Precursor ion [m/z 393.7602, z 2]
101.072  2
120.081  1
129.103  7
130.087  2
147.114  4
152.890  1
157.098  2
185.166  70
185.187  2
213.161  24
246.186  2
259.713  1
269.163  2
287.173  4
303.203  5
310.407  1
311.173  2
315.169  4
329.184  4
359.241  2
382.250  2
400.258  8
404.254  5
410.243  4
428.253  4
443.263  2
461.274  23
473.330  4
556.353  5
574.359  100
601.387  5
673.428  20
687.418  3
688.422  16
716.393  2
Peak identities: 129.103 [y1-H2O]; 130.087 [y1-NH3]; 147.114 [y1]; 157.098 [GV internal]; 185.166 [a2]; 213.161 [b2]; 246.186 [y2]; 303.203 [y3]; 315.169 [GTGV internal]; 329.184 [LGTG internal]; 404.254 [y4]; 443.263 [y5-H2O]; 461.274 [y5]; 556.353 [y6-H2O]; 574.359 [y6]; 673.428 [y7]
Peptide candidates: {"LVLGTGVK": 0.99}
Precursor error: +6.0 ppm
Explained intensity: 80%
Bonds covered: 7 of 7
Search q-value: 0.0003
Protein match: ABC transporter ATP-binding protein (C3Y92_13575, A0A4P6HLX5)
Residues: 384-391
Neutral mass: 785.506 Da
Residues whose order the peaks leave open: none

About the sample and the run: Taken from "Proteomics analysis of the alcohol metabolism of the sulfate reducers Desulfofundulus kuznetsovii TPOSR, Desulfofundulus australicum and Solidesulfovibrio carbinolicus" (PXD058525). Label-free proteomics of sulfate-reducing bacteria grown on different alcohols as electron donors, with lactate as a non-alcohol control, to identify the alcohol dehydrogenases and aldehyde oxidoreductases used. Desulfofundulus kuznetsovii TPOSR was grown on methanol, ethanol, propanediols, butanol, pentanol and heptanol, with and without cobalt and vitamin B12. Desulfofundulus australicum and Solidesulfovibrio carbinolicus were grown on methanol, ethanol and lactate, in biological triplicates. The sample: material: cells; genotype: wild type; treatment: electron donor: ethanol; dose: 20 mM; medium: sulfate basal medium with cobalt and vitamin B12; time: mid-exponential phase. The peptides result from digestion with trypsin. Recorded with HCD fragmentation (instrument: Orbitrap Exploris 480).